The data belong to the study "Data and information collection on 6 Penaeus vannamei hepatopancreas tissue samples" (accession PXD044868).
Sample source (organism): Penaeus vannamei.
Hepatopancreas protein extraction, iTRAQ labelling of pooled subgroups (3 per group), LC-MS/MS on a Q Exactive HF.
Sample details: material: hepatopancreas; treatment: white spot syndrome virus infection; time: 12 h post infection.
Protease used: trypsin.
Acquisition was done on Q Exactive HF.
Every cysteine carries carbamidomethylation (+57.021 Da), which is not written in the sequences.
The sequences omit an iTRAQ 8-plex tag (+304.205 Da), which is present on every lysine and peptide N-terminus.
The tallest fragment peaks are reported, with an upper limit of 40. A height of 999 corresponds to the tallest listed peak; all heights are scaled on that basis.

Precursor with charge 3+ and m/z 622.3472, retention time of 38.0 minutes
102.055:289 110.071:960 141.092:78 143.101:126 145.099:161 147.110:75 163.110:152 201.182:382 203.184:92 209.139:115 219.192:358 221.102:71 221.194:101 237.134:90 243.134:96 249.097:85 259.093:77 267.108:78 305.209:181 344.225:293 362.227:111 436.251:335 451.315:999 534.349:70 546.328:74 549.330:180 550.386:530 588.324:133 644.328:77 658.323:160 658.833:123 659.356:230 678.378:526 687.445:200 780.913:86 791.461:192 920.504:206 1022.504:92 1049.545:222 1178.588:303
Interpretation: MLEIEEEHVK
ID confidence: 0.99
Modified residues: only the fixed ones; Formula: C68[13C]14H137N19[15N]2O25S; Matched intensity: 68%; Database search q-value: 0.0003; Taxon: Penaeus vannamei; Observed mass: 1864.020 Da; Order not fixed by the main ion series: none
Peaks accounted for:
- y(1), 451.315
- y(2), 550.386
- y(3), 687.445
- y(3)^2, 344.225
- b(1), 436.251
- b(2), 549.330
- b(3), 678.378
- b(4), 791.461
- b(5), 920.504
- b(6), 1049.545
- b(7), 1178.588
- b(8)^2, 658.323
- int. HV-28, 209.139
- int. HV, 237.134
- int. LE, 243.134
- int. EH-18, 249.097
- int. EE, 259.093
- int. EH, 267.108
- E immonium, 102.055
- H immonium, 110.071